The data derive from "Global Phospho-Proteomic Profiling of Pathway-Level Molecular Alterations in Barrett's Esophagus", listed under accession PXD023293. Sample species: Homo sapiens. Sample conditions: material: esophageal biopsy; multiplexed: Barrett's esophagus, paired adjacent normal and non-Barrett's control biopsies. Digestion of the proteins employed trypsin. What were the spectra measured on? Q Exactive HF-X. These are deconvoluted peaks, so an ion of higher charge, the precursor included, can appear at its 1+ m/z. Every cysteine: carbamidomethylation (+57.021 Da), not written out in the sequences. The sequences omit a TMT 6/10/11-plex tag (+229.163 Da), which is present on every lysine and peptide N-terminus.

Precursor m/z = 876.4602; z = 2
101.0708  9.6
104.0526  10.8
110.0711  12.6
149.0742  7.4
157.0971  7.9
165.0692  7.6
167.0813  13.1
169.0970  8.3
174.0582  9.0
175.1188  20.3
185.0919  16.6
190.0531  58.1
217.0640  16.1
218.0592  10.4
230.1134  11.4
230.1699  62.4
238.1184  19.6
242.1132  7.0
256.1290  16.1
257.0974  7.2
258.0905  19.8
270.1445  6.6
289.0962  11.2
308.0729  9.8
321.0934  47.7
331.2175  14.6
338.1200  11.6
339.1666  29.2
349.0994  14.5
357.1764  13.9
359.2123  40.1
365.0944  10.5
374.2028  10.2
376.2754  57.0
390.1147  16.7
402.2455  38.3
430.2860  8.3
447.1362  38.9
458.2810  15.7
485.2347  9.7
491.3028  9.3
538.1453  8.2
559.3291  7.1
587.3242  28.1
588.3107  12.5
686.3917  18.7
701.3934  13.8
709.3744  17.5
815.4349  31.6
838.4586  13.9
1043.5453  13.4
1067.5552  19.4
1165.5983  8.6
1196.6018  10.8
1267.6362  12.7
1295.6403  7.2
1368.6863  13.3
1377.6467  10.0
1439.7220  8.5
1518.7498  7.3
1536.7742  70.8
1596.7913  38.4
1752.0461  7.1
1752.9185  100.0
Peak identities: 376.2754 -> y1 | 491.3028 -> y2 | 709.3744 -> y4 | 1165.5983 -> y8 | 359.2123 -> b1 | 458.2810 -> b2 | 587.3242 -> b3 | 686.3917 -> b4 | 815.4349 -> b5 | 1043.5453 -> b7 | 331.2175 -> a1 | 430.2860 -> a2 | 559.3291 -> a3 | 104.0526 -> imm M | 230.1699 -> tag ion
ID: EVEVEVESMDK
Conf.: almost certain
Runners-up: none
Modifications: only the fixed ones
Molecular formula: C69[13C]8H128N14[15N]2O27S
Theoretical neutral mass: 1750.9065 Da
Precursor mass error: -0.4 ppm
Matched intensity: 28%
Protein: Staphylococcal nuclease domain-containing protein 1 (SND1, Q7KZF4)
Position in protein: 593-603
Residues whose order the peaks leave open: V6-E7, S8-M9